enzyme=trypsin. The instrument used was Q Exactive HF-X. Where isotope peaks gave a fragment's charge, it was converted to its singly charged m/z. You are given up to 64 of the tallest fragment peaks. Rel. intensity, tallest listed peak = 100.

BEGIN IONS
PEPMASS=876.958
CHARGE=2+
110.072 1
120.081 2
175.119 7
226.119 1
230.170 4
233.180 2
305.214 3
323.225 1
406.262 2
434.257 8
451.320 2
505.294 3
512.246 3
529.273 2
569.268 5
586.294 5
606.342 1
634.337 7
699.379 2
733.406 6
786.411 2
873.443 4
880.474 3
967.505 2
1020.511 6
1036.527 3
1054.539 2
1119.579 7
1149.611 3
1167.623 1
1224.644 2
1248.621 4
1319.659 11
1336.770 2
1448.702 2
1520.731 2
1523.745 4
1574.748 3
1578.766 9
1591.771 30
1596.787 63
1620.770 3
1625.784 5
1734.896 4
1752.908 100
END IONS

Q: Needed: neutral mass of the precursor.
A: First m/z − 1.00728, then × 2: 1751.901 Da.

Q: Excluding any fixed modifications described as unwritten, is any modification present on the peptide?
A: Yes. Modification(s): a TMTpro tag on the N-terminus.

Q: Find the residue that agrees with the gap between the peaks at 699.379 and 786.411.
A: gap=87.032; residue=serine (S); residue mass=87.032

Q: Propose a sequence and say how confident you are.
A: {"[TMTpro]-EAEVFSSIGPQER": "99%"}

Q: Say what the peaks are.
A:
mz,ion
175.12,y1
529.27,y4
586.29,y5
699.38,y6
786.41,y7
873.44,y8
1020.51,y9
1119.58,y10
1248.62,y11
1319.66,y12
434.26,b1
505.29,b2
634.34,b3
733.41,b4
880.47,b5
967.51,b6
1054.54,b7
1167.62,b8
1224.64,b9
512.25,y4-NH3
569.27,y5-NH3
1036.53,b7-H2O
1149.61,b8-H2O
406.26,a1
606.34,a3
1752.91,precursor
120.08,immonium F
305.21,intact tag

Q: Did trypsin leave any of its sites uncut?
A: No site was missed.

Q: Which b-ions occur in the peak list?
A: b1, b2, b3, b4, b5, b6, b7, b8 and b9.

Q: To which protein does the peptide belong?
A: Utrophin isoform X1 (UTRN, A0A9F3QUL7), residues 2184 to 2196.

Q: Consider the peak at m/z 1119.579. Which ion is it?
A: m/z 1119.579 is y10: the last 10 residues (VFSSIGPQER), charge 1+.